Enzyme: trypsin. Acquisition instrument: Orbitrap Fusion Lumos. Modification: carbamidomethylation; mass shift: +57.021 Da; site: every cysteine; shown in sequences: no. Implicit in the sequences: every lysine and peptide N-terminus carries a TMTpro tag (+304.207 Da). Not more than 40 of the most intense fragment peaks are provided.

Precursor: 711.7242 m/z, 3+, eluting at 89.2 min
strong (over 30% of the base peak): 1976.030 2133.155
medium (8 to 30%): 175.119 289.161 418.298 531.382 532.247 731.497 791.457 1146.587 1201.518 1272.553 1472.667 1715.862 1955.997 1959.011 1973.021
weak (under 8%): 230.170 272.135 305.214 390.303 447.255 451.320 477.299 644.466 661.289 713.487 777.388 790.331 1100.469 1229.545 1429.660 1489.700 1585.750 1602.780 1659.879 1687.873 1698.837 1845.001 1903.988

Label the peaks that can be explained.
  175.119 y1
  289.161 y2
  532.247 y5
  661.289 y6
  790.331 y7
  1489.700 y14
  1602.780 y15
  1715.862 y16
  418.298 b1
  531.382 b2
  644.466 b3
  731.497 b4
  1845.001 b15
  272.135 y2-NH3
  1100.469 y10-NH3
  1201.518 y11-NH3
  1272.553 y12-NH3
  1472.667 y14-NH3
  1585.750 y15-NH3
  1698.837 y16-NH3
  713.487 b4-H2O
  390.303 a1
  2133.155 parent
  305.214 intact tag

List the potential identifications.
ILISLATGNREEGGENR
Probability: 99%